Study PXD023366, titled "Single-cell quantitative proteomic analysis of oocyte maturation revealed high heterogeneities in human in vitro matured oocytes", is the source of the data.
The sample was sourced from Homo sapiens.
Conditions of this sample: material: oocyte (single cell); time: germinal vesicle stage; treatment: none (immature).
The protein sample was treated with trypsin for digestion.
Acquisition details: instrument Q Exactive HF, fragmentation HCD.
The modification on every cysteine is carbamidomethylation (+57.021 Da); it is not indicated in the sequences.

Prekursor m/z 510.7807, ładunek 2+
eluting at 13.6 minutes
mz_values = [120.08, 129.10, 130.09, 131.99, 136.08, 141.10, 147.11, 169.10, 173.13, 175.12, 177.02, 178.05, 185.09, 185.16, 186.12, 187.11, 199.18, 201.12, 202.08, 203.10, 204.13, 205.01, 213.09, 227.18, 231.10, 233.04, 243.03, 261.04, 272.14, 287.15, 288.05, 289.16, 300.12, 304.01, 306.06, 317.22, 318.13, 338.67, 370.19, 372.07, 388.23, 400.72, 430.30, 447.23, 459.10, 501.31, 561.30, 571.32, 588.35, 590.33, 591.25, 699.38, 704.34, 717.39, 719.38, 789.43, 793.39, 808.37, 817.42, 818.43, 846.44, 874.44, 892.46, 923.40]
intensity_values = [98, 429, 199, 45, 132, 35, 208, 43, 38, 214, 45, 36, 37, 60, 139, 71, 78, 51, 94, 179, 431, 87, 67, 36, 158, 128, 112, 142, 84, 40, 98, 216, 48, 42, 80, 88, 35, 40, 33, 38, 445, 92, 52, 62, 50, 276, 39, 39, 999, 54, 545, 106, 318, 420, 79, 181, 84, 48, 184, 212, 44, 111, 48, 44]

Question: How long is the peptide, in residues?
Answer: 9 residues in total.

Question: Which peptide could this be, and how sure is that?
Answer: FRDGDILGK (confident)

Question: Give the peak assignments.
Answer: F immonium = 120.08 | y1-H2O = 129.10 | y1-NH3 = 130.09 | y1 = 147.11 | y2-H2O = 186.12 | y2-NH3 = 187.11 | y2 = 204.13 | b2-NH3 = 287.15 | y3 = 317.22 | y4 = 430.30 | b5 = 591.25 | b6 = 704.34 | a7 = 789.43 | b7 = 817.42 | a8 = 846.44 | b8 = 874.44

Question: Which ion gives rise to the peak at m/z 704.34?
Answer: The ion observed at m/z 704.34 is b6. It represents the first 6 residues (FRDGDI), charge 1+.